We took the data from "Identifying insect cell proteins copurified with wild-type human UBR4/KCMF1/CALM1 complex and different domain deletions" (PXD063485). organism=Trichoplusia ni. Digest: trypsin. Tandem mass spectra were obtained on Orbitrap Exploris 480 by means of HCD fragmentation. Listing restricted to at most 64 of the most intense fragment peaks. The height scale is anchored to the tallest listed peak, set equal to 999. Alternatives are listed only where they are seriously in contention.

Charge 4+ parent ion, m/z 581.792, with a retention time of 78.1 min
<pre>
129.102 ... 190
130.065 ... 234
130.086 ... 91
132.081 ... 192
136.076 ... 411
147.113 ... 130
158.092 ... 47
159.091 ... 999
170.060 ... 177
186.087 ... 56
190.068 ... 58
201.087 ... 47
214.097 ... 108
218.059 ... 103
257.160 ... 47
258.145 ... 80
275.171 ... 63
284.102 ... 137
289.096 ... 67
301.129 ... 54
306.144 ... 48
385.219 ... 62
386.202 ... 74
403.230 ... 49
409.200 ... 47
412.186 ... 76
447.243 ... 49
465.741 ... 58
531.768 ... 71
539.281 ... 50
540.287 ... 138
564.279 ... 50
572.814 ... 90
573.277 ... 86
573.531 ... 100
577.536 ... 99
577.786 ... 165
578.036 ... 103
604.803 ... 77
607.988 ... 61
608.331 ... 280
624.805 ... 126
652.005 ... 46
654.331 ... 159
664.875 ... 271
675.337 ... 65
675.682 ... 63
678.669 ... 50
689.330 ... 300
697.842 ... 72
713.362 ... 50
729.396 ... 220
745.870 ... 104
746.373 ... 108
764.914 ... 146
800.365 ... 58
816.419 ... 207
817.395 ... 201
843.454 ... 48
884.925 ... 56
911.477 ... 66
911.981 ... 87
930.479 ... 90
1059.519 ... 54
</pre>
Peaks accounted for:
- 147.113: y1+
- 275.171: y2+
- 403.230: y3+
- 540.287: y4+
- 654.331: y5+
- 817.395: y6+
- 409.200: y6++
- 930.479: y7+
- 465.741: y7++
- 1059.519: y8+
- 911.477: y14++
- 607.988: y14+++
- 713.362: y17+++
- 301.129: b2+
- 697.842: b11++
- 129.102: y1-H2O+
- 130.086: y1-NH3+
- 257.160: y2-H2O+
- 258.145: y2-NH3+
- 385.219: y3-H2O+
- 386.202: y3-NH3+
- 800.365: y6-NH3+
- 284.102: b2-NH3+
- 531.768: b9-NH3++
- 624.805: b10-NH3++
- 689.330: b11-NH3++
- 745.870: b12-NH3++
- 577.536: p-NH3++++
- 158.092: internal NA-CO
- 186.087: internal NA
- 136.076: imm. Y
- 159.091: imm. W
- 577.786: p-NH3++++ iso1
- 578.036: p-NH3++++ iso2
- 746.373: b12-NH3++ iso1
- 911.981: y14++ iso1
Match: WNAMHVRIAWEIYNHQQK (0.99)
PTMs: none
Elemental formula: C106H154N32O26S
Calculated monoisotopic mass: 2323.1433 Da
Bond coverage: 11 of 17
Source protein: Fibrosin-1-like protein isoform X1 (LOC113498910, A0A7E5W377)
Protein positions: 1074-1091
Neutral mass: 2323.139 Da
Order not shown by the fragments: A3-M4, H5-W10